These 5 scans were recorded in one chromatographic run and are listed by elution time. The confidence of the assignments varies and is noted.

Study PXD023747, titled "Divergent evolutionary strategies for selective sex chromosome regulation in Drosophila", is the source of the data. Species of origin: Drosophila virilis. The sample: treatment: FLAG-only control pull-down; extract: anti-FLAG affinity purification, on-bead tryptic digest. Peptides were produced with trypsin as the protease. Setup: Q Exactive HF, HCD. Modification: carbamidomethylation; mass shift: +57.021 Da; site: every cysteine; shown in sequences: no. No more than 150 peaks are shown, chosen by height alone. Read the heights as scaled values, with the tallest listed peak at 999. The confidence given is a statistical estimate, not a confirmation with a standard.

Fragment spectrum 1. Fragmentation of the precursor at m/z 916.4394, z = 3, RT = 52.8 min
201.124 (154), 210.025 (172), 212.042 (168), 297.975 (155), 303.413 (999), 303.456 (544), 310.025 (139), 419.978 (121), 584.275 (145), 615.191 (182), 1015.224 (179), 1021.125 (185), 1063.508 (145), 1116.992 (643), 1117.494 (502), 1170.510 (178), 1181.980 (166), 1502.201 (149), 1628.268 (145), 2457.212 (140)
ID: SLTVIPQHMGGGGGGGGLGGTAANDAGGHKD with an M+1 precursor
Estimated probability: 0.60
Annotation:
mz,ion
1116.992,y26^2
1117.494,y26^2 13C
1170.510,y13
201.124,b2
584.275,y6

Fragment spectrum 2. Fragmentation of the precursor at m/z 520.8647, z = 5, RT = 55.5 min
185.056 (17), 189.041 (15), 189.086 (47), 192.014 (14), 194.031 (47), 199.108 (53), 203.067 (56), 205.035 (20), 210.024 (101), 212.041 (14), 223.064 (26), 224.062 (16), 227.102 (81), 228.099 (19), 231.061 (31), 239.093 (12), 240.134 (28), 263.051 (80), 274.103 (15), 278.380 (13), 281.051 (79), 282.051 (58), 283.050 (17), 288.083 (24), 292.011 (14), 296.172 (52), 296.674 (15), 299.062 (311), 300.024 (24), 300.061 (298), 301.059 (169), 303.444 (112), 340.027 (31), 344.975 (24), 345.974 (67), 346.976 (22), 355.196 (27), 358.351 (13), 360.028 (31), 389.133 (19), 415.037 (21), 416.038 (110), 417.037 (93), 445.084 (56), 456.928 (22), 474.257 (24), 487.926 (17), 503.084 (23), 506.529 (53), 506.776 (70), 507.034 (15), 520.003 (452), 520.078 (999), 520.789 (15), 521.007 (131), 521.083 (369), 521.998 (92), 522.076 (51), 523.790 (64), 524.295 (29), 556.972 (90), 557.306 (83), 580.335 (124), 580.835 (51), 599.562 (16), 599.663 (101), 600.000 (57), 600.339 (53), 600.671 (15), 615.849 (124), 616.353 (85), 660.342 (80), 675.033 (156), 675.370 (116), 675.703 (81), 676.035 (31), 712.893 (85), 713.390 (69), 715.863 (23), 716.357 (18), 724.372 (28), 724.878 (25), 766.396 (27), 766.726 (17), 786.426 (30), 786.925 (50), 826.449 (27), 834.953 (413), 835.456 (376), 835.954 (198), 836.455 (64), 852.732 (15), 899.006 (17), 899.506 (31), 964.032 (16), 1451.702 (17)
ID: TSDDGTPEKPFGHALVAGIDRYPR with an M+1 precursor
Estimated probability: 0.90
Annotation:
mz,ion
834.953,y15^2
835.456,y15^2 13C
835.954,y15^2 13C2
675.033,y18^3
580.335,y10^2
615.849,y11^2
675.370,y18^3 13C
599.663,y16^3
556.972,y15^3
616.353,y11^2 13C
712.893,y13^2
557.306,y15^3 13C
675.703,y18^3 13C2
713.390,y13^2 13C
523.790,y9^2
836.455,y15^2 13C3
600.000,y16^3 13C
600.339,y16^3 13C2
296.172,y4^2
580.835,y10^2 13C
786.925,y14^2 13C
189.086,b2
899.506,y16^2 13C
676.035,y18^3 13C3
786.426,y14^2
524.295,y9^2 13C
355.196,internal PEK
826.449,y15-17^2
474.257,y8^2
288.083,internal DDG
389.133,internal DDGT
899.006,y16^2
274.103,internal DGT
296.674,y4^2 13C
600.671,y16^3 13C3

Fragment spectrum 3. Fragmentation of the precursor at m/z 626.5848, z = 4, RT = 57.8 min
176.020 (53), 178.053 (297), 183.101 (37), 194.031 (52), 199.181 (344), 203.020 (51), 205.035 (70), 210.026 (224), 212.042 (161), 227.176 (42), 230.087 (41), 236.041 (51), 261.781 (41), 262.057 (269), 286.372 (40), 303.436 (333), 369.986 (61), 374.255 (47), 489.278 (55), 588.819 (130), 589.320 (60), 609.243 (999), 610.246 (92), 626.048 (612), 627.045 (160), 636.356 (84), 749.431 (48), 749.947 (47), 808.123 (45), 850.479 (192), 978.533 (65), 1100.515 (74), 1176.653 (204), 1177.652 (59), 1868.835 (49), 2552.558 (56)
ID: LIGDAAKNQVAMNPTQTIFDAKR with an M+1 precursor
Estimated probability: 0.90
Annotation:
mz,ion
199.181,a2
1176.653,y10
850.479,y7
588.819,y10^2
636.356,y5
978.533,y8
589.320,y10^2 13C
1177.652,y10 13C
489.278,y4
749.431,y6
374.255,y3
227.176,b2

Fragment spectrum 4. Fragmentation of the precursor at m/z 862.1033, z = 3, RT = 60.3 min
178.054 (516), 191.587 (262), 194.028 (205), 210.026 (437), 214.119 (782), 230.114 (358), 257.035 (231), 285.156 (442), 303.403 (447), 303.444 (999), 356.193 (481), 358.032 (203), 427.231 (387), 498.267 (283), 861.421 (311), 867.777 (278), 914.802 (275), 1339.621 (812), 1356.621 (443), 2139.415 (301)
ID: AAAAAAAAAAAGHDNERLLPPACQAPK
Estimated probability: 0.60
Annotation:
mz,ion
214.119,b3
356.193,b5
285.156,b4
427.231,b6
498.267,b7

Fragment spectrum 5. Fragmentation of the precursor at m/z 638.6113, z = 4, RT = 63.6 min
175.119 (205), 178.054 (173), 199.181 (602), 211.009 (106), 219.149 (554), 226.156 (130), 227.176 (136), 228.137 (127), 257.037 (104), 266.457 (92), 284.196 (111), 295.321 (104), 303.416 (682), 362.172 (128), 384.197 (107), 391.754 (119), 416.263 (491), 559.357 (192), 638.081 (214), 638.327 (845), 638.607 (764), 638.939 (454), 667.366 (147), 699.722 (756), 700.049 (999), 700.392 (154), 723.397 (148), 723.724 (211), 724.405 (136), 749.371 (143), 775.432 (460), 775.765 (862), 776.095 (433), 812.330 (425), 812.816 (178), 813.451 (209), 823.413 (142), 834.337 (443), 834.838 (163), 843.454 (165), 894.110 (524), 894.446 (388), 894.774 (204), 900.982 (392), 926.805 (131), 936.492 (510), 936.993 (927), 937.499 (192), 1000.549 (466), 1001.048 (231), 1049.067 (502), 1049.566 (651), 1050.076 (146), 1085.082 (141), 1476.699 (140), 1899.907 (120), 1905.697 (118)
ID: ILGVAPKADLEETGRVLSIGDGIAR with an M+1 precursor
Estimated probability: 0.90
Annotation:
mz,ion
700.049,y20^3 13C
936.993,y18^2 13C
775.765,y23^3 13C
699.722,y20^3
1049.566,y20^2 13C
199.181,a2
936.492,y18^2
1049.067,y20^2
416.263,y4
1000.549,y19^2
775.432,y23^3
776.095,y23^3 13C2
900.982,y17^2
1001.048,y19^2 13C
175.119,y1
937.499,y18^2 13C2
843.454,y16^2
723.397,y21^3
667.366,y19^3
1050.076,y20^2 13C2
227.176,b2
226.156,internal PK
228.137,internal GVA
284.196,b3